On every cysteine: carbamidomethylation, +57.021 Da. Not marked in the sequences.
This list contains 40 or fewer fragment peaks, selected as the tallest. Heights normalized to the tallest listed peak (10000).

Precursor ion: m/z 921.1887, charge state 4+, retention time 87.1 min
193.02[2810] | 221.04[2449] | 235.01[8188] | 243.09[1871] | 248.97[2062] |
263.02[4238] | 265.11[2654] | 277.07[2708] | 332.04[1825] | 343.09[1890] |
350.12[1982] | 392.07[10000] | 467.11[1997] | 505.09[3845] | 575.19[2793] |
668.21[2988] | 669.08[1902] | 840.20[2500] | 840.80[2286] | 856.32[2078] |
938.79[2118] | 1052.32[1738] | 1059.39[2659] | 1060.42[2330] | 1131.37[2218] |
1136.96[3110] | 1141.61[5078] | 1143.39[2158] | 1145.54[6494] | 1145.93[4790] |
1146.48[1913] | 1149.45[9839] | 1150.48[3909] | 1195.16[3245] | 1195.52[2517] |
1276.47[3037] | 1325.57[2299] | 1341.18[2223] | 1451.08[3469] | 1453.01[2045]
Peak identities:
y7: 840.20
y9: 1052.32
y10: 1149.45
y10²⁺: 575.19
y16²⁺: 938.79
y18²⁺: 1059.39
y20²⁺: 1145.54
y21²⁺: 1195.16
y22²⁺: 1276.47
y23²⁺: 1341.18
y25²⁺: 1451.08
b2: 263.02
b3: 392.07
b4: 505.09
b5: 668.21
y10-H2O: 1131.37
a2: 235.01
y10 13C: 1150.48
Suggested sequence: DFELYLGYEYVTALQNLRESKPPDTSTDECK
Confidence in the match: 99%
Mods: only the fixed ones
Chemical formula: C162H245N39O57S
Calculated monoisotopic mass: 3680.7192 Da
Precursor error: +1.8 ppm
Share of listed intensity explained: 58%
Cleavages seen: 14 of 30
Cleavage: one end was not made by the enzyme

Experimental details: Proteins were cut into peptides with trypsin. Dissociation method: HCD. Low-resolution MS/MS; allow 0.5 m/z on fragment masses.